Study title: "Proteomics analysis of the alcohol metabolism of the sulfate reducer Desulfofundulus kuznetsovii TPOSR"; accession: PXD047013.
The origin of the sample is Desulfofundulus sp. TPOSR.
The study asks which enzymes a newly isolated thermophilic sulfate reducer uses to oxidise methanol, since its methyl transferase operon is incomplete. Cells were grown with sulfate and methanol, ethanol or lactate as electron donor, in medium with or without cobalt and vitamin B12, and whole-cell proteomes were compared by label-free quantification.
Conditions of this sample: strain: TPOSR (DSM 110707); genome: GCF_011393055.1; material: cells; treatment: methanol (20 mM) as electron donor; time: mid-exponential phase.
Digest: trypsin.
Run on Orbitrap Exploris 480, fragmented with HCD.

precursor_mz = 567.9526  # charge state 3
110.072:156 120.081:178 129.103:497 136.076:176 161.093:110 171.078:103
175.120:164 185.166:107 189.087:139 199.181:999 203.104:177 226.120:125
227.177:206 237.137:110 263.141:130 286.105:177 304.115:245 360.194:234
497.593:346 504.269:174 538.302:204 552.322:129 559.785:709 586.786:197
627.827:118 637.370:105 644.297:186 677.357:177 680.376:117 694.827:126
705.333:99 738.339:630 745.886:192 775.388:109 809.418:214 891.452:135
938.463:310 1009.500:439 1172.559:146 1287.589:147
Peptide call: LISTDYAEEQYNKK
Match confidence: 0.99
Explained intensity: 59%; Cleavages seen: 9 of 13; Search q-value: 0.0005; Observed mass: 1700.836 Da
Fragment assignments: y1-H2O+ (129.103) | Imm-Y (136.076) | int ST-CO (161.093) | int ST-H2O (171.078) | int ST (189.087) | a2+ (199.181) | b2+ (227.177) | int STD-H2O (286.105) | int STD (304.115) | y4+ (552.322) | y9++ (586.786) | y10++ (644.297) | y5+ (680.376) | y11++ (694.827) | y12++ (738.339) | y6+ (809.418) | y7+ (938.463) | y8+ (1009.500) | y9+ (1172.559) | y10+ (1287.589)